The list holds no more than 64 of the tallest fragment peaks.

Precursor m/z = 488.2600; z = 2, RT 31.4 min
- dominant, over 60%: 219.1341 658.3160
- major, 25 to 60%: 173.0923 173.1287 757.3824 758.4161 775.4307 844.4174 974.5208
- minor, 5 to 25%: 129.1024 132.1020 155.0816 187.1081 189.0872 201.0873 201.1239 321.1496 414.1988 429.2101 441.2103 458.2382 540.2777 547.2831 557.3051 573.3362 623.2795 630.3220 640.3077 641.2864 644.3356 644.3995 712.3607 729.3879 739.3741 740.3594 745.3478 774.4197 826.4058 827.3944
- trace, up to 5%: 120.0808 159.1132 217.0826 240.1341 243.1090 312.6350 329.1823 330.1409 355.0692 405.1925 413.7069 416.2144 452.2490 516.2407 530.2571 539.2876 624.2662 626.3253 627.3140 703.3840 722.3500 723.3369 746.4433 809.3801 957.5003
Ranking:
1. AEKSNQVSI - 0.99
Modified residues: none
Elemental formula: C40H70N12O16
Calculated mass: 974.5033 Da
Precursor error: +2.2 ppm
Intensity explained: 61%
Cleavages seen: 7 of 8
From protein: Protein bicaudal C homolog 1 (BICC1, Q9H694)
Residues: 177-185
Species: Homo sapiens
Stretches of unproven order: A1-E2
Fragment ions:
- 132.10: y1
- 159.11: int(VS-CO)
- 173.09: a2
- 187.11: int(VS)
- 201.09: b2
- 201.12: y2-H2O
- 219.13: y2
- 243.11: int(NQ)
- 321.15: b6-NH3 2+
- 329.18: b3
- 330.14: int(SNQ)
- 413.71: b8-H2O 2+
- 414.20: b8-NH3 2+
- 416.21: b4
- 429.21: int(SNQV)
- 458.24: int(KSNQ)
- 530.26: b5
- 630.32: a6
- 640.31: b6-H2O
- 641.29: b6-NH3
- 658.32: b6
- 729.39: a7
- 739.37: b7-H2O
- 740.36: b7-NH3
- 757.38: b7
- 775.43: y7
- 826.41: b8-H2O
- 827.39: b8-NH3
- 844.42: b8

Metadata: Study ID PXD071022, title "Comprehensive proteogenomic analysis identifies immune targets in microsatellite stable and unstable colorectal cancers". The biological material was derived from Homo sapiens. The sample: material: primary tumor tissue (large intestine); clinical group: mucinous adenocarcinoma; extract: HLA class I peptides (W6/32 immunoprecipitation). The samples were not digested with a protease. These spectra were measured on Orbitrap Ascend.